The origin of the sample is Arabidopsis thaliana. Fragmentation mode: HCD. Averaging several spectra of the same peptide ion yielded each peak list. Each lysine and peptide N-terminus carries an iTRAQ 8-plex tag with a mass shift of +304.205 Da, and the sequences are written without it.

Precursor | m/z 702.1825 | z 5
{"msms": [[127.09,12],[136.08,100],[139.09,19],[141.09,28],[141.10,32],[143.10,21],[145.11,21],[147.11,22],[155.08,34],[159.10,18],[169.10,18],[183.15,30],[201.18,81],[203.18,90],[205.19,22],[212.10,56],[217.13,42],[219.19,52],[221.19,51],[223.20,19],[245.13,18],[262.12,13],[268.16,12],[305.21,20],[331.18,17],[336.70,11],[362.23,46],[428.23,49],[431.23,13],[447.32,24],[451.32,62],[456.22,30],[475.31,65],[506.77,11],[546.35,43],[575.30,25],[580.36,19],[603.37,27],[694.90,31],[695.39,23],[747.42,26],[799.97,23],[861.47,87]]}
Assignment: GLAGSGNPAYPGGPFFNPLGFGKDEK (90%)
Mods: only the fixed ones; Elemental formula: C141[13C]21H244N39[15N]3O44; Calculated mass: 3505.8762 Da; Bond coverage: 11 of 25
Annotation:
Y immonium	136.08
internal-PGG	212.10
internal-GFG	262.12
internal-PLG	268.16
tag ion	305.21
b1	362.23
a2	447.32
y1	451.32
internal-PGGPF	456.22
b2	475.31
b3	546.35
y2	580.36
b4	603.37
y7^2	694.90
y3	695.39
b6	747.42
y9^2	799.97
b7	861.47